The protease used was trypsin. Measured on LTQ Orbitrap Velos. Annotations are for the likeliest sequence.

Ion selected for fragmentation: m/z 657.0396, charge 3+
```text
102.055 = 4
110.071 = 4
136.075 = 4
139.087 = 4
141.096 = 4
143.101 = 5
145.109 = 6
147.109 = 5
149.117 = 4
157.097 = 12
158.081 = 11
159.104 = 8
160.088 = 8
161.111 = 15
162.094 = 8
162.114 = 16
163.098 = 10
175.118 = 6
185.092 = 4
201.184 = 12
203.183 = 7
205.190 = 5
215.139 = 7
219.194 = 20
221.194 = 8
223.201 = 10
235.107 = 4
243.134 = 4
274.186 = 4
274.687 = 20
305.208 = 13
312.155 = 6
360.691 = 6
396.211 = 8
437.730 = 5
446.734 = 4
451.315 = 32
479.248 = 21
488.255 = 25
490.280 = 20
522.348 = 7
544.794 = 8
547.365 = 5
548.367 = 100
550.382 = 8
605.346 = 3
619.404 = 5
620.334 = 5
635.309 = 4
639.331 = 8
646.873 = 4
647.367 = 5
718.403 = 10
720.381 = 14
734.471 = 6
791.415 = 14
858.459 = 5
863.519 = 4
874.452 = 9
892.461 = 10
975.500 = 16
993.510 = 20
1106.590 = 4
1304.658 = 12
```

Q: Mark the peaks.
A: 102.055 [imm. E] | 274.687 [y2(2+)] | 305.208 [cleaved tag] | 451.315 [y1] | 548.367 [y2] | 605.346 [b3] | 720.381 [b4] | 734.471 [y4] | 791.415 [b5] | 874.452 [b6-18] | 892.461 [b6] | 975.500 [b7-18] | 993.510 [b7] | 1106.590 [b8] | 1304.658 [b10-18]

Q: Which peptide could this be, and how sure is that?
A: (+304.21)-SVNDATTLESVPK(+304.21) (high, 99%)

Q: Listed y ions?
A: y1, y2 and y4.